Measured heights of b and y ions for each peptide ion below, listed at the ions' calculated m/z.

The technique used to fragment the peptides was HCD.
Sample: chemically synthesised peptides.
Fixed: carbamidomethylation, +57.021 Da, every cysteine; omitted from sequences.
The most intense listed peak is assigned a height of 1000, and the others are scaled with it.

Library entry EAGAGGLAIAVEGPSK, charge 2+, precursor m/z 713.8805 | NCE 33
[147.113 148] y1; [201.087 108] b2; [234.145 38] y2; [258.108 320] b3; [329.146 64] b4; [331.198 268] y3
[386.167 24] b5; [388.219 819] y4; [443.188 305] b6; [517.262 527] y5; [556.273 59] b7; [616.330 390] y6
[627.310 55] b8; [687.367 888] y7; [800.451 698] y8; [871.488 1000] y9; [984.572 210] y10; [1041.594 366] y11
[1098.615 702] y12; [1169.652 90] y13; [1226.674 204] y14

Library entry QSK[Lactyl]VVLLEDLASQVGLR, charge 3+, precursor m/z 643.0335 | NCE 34
[175.119 379] y1; [216.098 96] b2; [258.145 32] b4^2; [288.203 53] y2; [345.224 312] y3; [364.221 58] b6^2
[416.214 125] b3; [420.763 54] b7^2; [444.293 274] y4; [515.282 258] b4; [572.352 248] y5; [614.351 284] b5
[634.858 39] b11^2; [659.383 1000] y6; [727.435 375] b6; [730.421 968] y7; [840.519 117] b7; [843.505 277] y8
[958.532 289] y9; [1084.589 174] b9; [1087.574 198] y10

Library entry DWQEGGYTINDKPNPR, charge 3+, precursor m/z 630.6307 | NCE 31
[175.119 622] y1; [272.172 408] y2; [302.114 795] b2; [420.720 160] y7^2; [430.172 155] b3; [477.262 147] y8^2
[483.267 930] y4; [527.786 553] y9^2; [559.215 29] b4; [609.317 401] y10^2; [611.362 433] y5; [637.828 62] y11^2
[666.339 967] y12^2; [726.389 188] y6; [730.860 1000] y13^2; [794.889 263] y14^2; [809.860 48] b14^2; [840.432 306] y7
[953.516 258] y8; [1054.564 202] y9; [1217.627 5] y10; [1274.649 5] y11; [1331.670 37] y12; [1588.771 6] y14

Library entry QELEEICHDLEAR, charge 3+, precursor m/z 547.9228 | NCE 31
[175.119 1000] y1; [246.156 540] y2; [258.108 201] b2; [370.688 342] y6^2; [371.193 127] b3; [375.199 62] y3
[450.703 225] y7^2; [488.283 420] y4; [500.235 32] b4; [507.245 341] y8^2; [520.229 29] b8^2; [571.767 310] y9^2
[603.310 314] y5; [629.278 22] b5; [636.288 445] y10^2; [692.830 233] y11^2; [740.369 355] y6; [900.399 233] y7
[902.392 24] b7; [1013.483 14] y8; [1142.526 88] y9; [1271.568 18] y10

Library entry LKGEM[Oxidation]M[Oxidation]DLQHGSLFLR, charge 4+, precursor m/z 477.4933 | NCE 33
[175.119 226] y1; [218.139 16] y3^2; [242.186 58] b2; [288.147 38] b5^2; [288.203 155] y2; [299.208 13] b3
[361.664 6] b6^2; [415.238 471] y7^2; [419.178 19] b7^2; [428.250 44] b4; [435.271 305] y3; [444.896 7] y11^3
[479.267 33] y8^2; [535.809 126] y9^2; [548.355 170] y4; [575.286 50] b5; [593.322 186] y10^2; [598.627 69] y15^3
[608.278 14] b10^2; [635.388 234] y5; [636.789 9] b11^2; [666.840 69] y11^2; [680.305 13] b12^2; [692.409 1000] y6
[740.358 29] y12^2; [829.468 477] y7; [833.390 15] y14^2; [837.348 44] b7; [957.526 109] y8; [1070.611 24] y9
[1185.637 25] y10

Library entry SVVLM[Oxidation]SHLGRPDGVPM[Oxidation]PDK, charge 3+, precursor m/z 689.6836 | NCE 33
[147.113 287] y1; [180.100 48] y3^2; [187.108 1000] b2; [262.140 74] y2; [286.176 550] b3; [359.193 622] y3
[399.260 132] b4; [592.790 202] y11^2; [603.281 319] y5; [649.332 123] y12^2; [717.862 260] y13^2; [732.885 169] b14^2
[759.371 108] y7; [761.378 359] y14^2; [834.895 272] y15^2; [854.929 67] b16^2; [883.471 68] b8; [891.437 250] y16^2
[940.971 230] y17^2; [971.450 91] y9

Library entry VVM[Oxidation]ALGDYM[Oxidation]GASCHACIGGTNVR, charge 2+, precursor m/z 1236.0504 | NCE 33
[175.119 409] y1; [199.144 191] b2; [274.187 131] y2; [346.180 805] b3; [388.230 144] y3; [417.217 627] b4
[530.301 129] b5; [546.299 274] y5; [603.321 1000] y6; [716.405 502] y7; [942.893 154] y17^2; [1227.538 109] b12

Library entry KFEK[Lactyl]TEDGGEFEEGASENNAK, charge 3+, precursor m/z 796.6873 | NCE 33
[147.113 104] y1; [218.150 80] y2; [276.171 36] b2; [331.659 27] y6^2; [332.193 209] y3; [405.213 53] b3
[446.236 255] y4; [532.748 19] b9^2; [575.278 207] y5; [597.270 43] b10^2; [605.329 188] b4; [662.310 604] y6
[670.804 30] b11^2; [706.377 110] b5; [733.348 234] y7; [735.325 46] b12^2; [790.369 1000] y8; [835.420 126] b6
[919.412 607] y9; [950.447 173] b7; [1007.468 101] b8; [1048.454 298] y10; [1064.490 225] b9; [1193.532 967] b10
[1195.523 243] y11; [1340.600 178] b11; [1469.643 69] b12; [1598.686 22] b13

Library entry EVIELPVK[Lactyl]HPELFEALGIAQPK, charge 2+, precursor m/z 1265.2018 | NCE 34
[147.113 311] y1; [229.118 747] b2; [244.166 1000] y2; [342.202 428] b3; [443.261 204] y4; [471.245 480] b4
[584.329 276] b5; [875.480 204] y15^2; [973.541 155] y17^2; [1117.625 144] b9; [1412.778 384] y13

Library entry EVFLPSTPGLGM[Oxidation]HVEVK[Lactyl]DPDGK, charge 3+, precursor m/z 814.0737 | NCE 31
[147.113 198] y1; [204.134 320] y2; [229.118 1000] b2; [319.161 51] y3; [376.187 675] b3; [416.214 991] y4
[480.238 5] y8^2; [531.241 33] y5; [673.356 23] b6; [731.357 151] y6; [756.872 5] y13^2; [774.403 29] b7
[785.383 45] y14^2; [805.898 108] b15^2; [833.909 550] y15^2; [855.432 33] b16^2; [927.949 42] y17^2; [976.475 485] y18^2
[1033.017 65] y19^2; [1041.562 7] b10; [1058.536 67] y9; [1061.530 9] b19^2; [1106.551 41] y20^2; [1147.554 23] b21^2
[1245.618 10] b12; [1382.677 6] b13; [1399.652 16] y12

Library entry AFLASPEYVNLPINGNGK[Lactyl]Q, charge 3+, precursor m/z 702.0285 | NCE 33
[147.076 1000] y1; [219.113 850] b2; [332.197 528] b3; [347.193 316] y2; [403.234 129] b4; [404.214 85] y3
[490.266 224] b5; [575.278 128] y5; [689.321 153] y6; [716.361 375] b7; [802.405 44] y7; [879.425 153] b8
[899.458 844] y8; [943.486 71] y17^2; [978.493 145] b9; [979.505 92] b18^2; [1092.536 176] b10; [1205.620 149] b11

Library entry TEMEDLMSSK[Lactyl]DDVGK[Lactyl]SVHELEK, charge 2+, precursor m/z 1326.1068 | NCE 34
[231.098 835] b2; [362.138 319] b3; [606.208 578] b5; [655.341 1000] y5; [719.292 344] b6; [841.441 502] y7
[1098.579 698] y9; [1197.647 311] y10; [1427.701 371] y12

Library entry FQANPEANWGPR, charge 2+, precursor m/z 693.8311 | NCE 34
[175.119 57] y1; [272.172 36] y2; [276.134 495] b2; [329.193 72] y3; [347.171 152] b3; [461.214 29] b4
[463.728 91] y8^2; [515.273 50] y4; [629.315 67] y5; [700.353 187] y6; [829.395 74] y7; [926.448 1000] y8
[1040.491 288] y9; [1111.528 666] y10; [1239.587 7] y11

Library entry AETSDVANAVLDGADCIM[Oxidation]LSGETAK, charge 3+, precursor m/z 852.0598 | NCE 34
[147.113 126] y1; [201.087 126] b2; [218.150 146] y2; [302.135 22] b3; [319.198 314] y3; [448.240 104] y4
[505.262 563] y5; [592.294 1000] y6; [705.378 778] y7; [958.448 40] b10